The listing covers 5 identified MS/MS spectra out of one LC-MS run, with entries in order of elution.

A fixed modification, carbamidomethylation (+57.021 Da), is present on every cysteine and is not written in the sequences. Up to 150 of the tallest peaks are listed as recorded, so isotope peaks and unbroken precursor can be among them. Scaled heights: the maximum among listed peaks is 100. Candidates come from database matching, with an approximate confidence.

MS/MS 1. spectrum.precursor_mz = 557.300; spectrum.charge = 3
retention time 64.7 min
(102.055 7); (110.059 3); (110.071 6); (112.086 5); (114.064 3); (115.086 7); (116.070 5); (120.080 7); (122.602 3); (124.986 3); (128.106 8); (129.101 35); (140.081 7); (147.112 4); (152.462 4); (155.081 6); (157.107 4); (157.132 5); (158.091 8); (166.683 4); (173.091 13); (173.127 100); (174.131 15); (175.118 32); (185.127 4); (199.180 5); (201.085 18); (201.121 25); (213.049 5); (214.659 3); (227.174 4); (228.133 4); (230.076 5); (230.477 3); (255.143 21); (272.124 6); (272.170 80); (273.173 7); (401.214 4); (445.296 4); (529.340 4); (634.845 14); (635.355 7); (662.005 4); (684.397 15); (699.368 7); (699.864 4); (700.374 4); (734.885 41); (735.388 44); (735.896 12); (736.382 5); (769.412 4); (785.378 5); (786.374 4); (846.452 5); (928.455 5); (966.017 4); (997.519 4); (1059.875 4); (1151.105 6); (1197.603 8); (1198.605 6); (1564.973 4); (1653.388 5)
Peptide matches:
1) SLAEAIREDGLLEPR selected as M+1, 0.90
Molecular formula: C71H121N21O25; Intensity explained: 70%
Labelled peaks:
102.055  immonium E
112.086  immonium R-NH3
157.107  y1-H2O
157.132  LA-CO internal
158.091  y1-NH3
173.091  AE-CO internal
173.127  a2
174.131  a2 iso1
175.118  y1
185.127  LA internal
199.180  LL-CO internal
201.085  AE internal
201.121  b2
227.174  LL internal
255.143  y2-NH3
272.124  AEA internal
272.170  y2
273.173  y2 iso1
401.214  y3
634.845  b12^2
684.397  y6
699.368  b13^2
699.864  b13^2 iso1
734.885  y13^2
735.388  y13^2 iso1
735.896  y13^2 iso2
928.455  y8

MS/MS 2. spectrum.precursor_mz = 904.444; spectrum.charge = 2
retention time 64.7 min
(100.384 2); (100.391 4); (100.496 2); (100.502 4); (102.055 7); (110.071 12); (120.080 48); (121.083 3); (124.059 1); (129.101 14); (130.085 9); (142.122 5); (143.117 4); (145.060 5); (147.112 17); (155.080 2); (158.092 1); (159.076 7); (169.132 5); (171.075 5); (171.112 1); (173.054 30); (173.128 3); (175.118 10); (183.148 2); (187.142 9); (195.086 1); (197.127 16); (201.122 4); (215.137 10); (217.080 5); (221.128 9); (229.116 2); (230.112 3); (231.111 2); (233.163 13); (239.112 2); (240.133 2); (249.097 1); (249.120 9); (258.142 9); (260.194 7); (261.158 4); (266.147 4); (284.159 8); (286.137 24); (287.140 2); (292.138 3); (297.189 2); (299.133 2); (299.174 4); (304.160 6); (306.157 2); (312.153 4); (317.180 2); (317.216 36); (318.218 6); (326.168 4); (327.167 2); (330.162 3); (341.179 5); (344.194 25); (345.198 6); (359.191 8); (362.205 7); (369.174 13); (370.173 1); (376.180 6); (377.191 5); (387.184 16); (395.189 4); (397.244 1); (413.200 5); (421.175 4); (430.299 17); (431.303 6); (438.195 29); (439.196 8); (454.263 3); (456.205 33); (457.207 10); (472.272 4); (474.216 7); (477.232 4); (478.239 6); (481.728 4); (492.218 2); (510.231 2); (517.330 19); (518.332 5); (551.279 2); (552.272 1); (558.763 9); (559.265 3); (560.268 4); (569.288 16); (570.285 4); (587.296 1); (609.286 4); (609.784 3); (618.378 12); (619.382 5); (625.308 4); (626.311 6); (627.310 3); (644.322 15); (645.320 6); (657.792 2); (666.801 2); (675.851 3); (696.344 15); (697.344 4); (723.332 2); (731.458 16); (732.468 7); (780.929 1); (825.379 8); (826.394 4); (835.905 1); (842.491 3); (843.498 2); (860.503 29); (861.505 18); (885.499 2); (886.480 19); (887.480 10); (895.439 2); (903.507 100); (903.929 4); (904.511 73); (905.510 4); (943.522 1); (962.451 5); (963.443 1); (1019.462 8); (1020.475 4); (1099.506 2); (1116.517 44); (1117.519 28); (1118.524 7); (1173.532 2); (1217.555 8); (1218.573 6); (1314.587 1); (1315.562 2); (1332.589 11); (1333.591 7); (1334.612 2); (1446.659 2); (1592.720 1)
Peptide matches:
1) ITFIDTPGHEAFTAMR selected as M+1, 0.99
Molecular formula: C81H123N21O24S; Intensity explained: 30%
Labelled peaks:
102.055  immonium E
110.071  immonium H
120.080  immonium F
121.083  immonium F iso1
158.092  y1-NH3
175.118  y1
187.142  a2
197.127  b2-H2O
215.137  b2
292.138  PGH internal
306.157  y2
312.153  IDT-H2O internal
330.162  IDT internal
344.194  b3-H2O
345.198  b3-H2O iso1
362.205  b3
377.191  y3
477.232  TFID internal
478.239  y4
481.728  y8^2
492.218  PGHEA internal
510.231  y9^2
558.763  y10^2
559.265  y10^2 iso1
609.286  y11^2
609.784  y11^2 iso1
625.308  y5
626.311  y5 iso1
627.310  y5 iso2
657.792  y12-H2O^2
666.801  y12^2
696.344  y6
697.344  y6 iso1
723.332  y13^2
825.379  y7
895.439  precursor-NH3^2
962.451  y8
1019.462  y9
1099.506  y10-NH3
1116.517  y10
1117.519  y10 iso1
1118.524  y10 iso2
1217.555  y11
1314.587  y12-H2O
1315.562  y12-NH3
1332.589  y12
1333.591  y12 iso1
1592.720  y14

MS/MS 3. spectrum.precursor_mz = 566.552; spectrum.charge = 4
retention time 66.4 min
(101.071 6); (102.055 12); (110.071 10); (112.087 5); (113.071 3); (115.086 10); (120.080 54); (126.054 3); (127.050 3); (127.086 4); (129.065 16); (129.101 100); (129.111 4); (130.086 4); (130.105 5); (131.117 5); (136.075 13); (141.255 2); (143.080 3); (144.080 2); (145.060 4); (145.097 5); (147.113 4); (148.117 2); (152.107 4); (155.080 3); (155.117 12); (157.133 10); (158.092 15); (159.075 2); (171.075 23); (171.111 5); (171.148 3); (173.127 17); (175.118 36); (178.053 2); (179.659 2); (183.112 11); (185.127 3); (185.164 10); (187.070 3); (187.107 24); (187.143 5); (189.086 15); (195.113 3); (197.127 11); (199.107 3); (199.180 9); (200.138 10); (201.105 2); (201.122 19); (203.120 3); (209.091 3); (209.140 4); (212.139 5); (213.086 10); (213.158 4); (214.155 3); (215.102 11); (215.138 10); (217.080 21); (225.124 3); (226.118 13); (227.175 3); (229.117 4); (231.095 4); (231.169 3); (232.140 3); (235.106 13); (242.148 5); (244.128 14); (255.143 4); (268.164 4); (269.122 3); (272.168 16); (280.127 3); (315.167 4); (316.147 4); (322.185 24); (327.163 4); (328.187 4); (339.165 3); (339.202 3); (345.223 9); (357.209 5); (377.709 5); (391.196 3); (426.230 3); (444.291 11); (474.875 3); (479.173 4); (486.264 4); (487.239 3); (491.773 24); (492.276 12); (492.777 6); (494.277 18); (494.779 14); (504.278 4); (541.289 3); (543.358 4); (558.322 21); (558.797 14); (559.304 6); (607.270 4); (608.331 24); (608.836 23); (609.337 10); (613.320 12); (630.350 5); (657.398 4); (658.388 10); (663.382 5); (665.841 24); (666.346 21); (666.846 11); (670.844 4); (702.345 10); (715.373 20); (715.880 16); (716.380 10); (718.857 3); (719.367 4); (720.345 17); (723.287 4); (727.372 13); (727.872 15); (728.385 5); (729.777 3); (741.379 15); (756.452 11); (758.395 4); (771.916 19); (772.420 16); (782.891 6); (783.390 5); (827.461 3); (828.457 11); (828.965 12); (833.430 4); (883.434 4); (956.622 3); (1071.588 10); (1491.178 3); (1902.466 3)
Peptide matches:
1) TDFDKLIVDVETKQAMRPR selected as M+1, 0.99
Molecular formula: C98H164N28O31S; Intensity explained: 43%
Labelled peaks:
101.071  immonium Q
102.055  immonium E
112.087  immonium R-NH3
120.080  immonium F
129.111  immonium R
158.092  y1-NH3
175.118  y1
187.107  y4^3
189.086  a2
217.080  b2
255.143  y2-NH3
272.168  y2
357.209  DKL internal
391.196  FDK internal
479.173  b4
487.239  QAMR internal
494.277  y8^2
494.779  y8^2 iso1
504.278  FDKL internal
558.797  y9^2
559.304  y9^2 iso1
607.270  b5
608.331  y10^2
608.836  y10^2 iso1
609.337  y10^2 iso2
613.320  y5-NH3
630.350  y5
665.841  y11^2
666.346  y11^2 iso1
666.846  y11^2 iso2
702.345  b6-H2O
715.373  y12^2
715.880  y12^2 iso1
716.380  y12^2 iso2
720.345  b6
741.379  y6-NH3
758.395  y6
771.916  y13^2
772.420  y13^2 iso1
828.457  y14^2
828.965  y14^2 iso1
833.430  b7

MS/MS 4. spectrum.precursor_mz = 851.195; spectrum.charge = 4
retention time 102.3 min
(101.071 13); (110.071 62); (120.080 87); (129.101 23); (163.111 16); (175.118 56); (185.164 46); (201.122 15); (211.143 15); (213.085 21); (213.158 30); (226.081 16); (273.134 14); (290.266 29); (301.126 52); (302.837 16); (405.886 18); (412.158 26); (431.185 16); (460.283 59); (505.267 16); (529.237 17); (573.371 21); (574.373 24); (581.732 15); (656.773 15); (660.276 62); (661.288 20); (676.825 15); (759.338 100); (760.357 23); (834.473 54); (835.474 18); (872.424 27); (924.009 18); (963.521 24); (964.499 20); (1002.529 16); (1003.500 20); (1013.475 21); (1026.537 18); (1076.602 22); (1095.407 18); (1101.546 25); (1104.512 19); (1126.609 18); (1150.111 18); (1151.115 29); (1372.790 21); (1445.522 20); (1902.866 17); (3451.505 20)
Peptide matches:
1) HYEVMVILDPDLEERSVSPLIENFLSVVR selected as M+3, 0.90
Molecular formula: C153H244N38O47S; Intensity explained: 61%
Labelled peaks:
110.071  immonium H
120.080  immonium F
175.118  y1
185.164  VI-CO internal
201.122  LS internal
211.143  PL internal
213.085  DP internal
213.158  VI internal
273.134  a2
301.126  b2
412.158  b3-H2O
460.283  y4
529.237  b4
573.371  y5
574.373  y5 iso1
660.276  b5
759.338  b6
834.473  y7
835.474  y7 iso1
872.424  b7
963.521  y8
1076.602  y9
1150.111  y20^2

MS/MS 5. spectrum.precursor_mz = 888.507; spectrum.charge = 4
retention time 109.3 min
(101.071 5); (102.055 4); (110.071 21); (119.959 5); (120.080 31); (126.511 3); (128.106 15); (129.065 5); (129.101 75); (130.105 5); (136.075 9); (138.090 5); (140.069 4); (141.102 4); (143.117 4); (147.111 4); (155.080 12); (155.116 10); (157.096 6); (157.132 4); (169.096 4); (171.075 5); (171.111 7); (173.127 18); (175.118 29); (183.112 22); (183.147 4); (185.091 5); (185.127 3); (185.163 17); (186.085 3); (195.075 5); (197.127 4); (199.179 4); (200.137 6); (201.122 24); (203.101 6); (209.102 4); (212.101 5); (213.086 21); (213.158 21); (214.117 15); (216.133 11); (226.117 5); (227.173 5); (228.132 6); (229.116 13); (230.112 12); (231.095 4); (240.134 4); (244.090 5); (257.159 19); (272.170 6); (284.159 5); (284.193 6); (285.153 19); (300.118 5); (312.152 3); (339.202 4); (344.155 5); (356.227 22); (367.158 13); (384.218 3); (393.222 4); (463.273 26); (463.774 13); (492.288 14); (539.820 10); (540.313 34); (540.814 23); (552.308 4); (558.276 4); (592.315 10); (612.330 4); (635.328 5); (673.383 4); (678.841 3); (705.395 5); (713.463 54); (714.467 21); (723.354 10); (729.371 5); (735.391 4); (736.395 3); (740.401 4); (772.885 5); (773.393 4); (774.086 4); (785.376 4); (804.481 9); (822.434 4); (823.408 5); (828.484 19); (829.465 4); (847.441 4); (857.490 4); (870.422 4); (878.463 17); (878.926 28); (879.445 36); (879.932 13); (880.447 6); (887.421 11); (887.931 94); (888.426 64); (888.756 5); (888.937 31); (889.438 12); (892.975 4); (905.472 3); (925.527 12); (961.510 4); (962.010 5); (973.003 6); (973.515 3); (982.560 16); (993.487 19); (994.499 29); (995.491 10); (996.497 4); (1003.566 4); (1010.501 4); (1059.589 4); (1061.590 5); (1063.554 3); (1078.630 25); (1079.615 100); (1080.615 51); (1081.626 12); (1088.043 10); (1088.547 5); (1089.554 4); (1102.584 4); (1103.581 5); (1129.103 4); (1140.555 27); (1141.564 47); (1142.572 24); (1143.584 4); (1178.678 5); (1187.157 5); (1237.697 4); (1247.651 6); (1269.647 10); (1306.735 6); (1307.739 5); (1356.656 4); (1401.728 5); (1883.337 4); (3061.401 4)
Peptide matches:
1) VTTQNLTVHAVDAEKGLLLIKGAVPGPN(deam)GGLVLVR, 0.90
Molecular formula: C159H272N44O47; Intensity explained: 33%
Labelled peaks:
101.071  immonium Q
102.055  immonium E
110.071  immonium H
173.127  a2
175.118  y1
183.112  b2-H2O
201.122  b2
228.132  GAV internal
257.159  y2-NH3
284.159  b3-H2O
284.193  GLL internal
344.155  TQN internal
356.227  KGAV internal
367.158  PGPN(deam) internal
463.273  y9^2
463.774  y9^2 iso1
540.313  y11^2
540.814  y11^2 iso1
713.463  y7
714.467  y7 iso1
828.484  y8
982.560  y10
1079.615  y11
1080.615  y11 iso1
1081.626  y11 iso2
1178.678  y12
1187.157  b23^2
1306.735  y14
1307.739  y14 iso1

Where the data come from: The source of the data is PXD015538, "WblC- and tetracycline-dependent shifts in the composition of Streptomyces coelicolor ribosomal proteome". Material from Streptomyces coelicolor A3(2) was analysed. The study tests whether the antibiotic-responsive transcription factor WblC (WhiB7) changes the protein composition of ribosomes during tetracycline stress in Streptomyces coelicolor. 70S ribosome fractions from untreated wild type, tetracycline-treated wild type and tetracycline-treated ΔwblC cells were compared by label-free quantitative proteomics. Sample details: strain: A3(2); material: 70S ribosome fraction; genotype: wblC deletion mutant; treatment: tetracycline; dose: 0.25 µg/ml; time: 2 h. For digestion, trypsin was used. Mass spectrometer: Q Exactive. Fragmentation method: HCD.